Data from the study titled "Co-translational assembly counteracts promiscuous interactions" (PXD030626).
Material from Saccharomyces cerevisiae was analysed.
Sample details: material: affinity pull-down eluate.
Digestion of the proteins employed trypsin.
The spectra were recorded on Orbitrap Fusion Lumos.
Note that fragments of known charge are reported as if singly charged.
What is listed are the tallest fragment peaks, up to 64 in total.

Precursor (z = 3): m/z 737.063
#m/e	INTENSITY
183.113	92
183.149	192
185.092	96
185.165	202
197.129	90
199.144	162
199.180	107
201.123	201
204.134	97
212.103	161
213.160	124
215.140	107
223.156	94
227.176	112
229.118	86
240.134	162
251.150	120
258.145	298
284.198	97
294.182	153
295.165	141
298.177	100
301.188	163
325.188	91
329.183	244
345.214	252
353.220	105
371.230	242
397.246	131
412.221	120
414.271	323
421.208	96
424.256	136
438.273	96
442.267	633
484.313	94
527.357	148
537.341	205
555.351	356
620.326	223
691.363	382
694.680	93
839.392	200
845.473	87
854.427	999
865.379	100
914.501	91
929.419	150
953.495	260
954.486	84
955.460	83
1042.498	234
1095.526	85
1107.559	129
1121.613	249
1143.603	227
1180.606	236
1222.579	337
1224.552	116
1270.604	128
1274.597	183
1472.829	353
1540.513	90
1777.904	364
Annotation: 240.13: b2-18 | 258.15: b2 | 298.18: internal ISP | 325.19: internal PNL | 345.21: y3 | 412.22: internal ISPN | 421.21: b3 | 424.26: internal PNLV | 620.33: y6 | 691.36: y7 | 845.47: b7 | 854.43: y8 | 914.50: b8-18 | 953.50: y9 | 1143.60: b10
Top hit: EKYPTLISPNLVYASSTPTK
Confidence: 0.99
Modifications: none
Elemental formula: C101H161N23O32
Matched intensity: 30%
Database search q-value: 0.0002
Protein match: Trafficking protein particle complex II-specific subunit 120 (TRS120, Q04183)
Residues: 115-134
Taxon: Saccharomyces cerevisiae
Neutral mass: 2208.167 Da
Residues the ladder does not order: E1-K2, P4-I7, S8-N10, S15-T17, P18-K20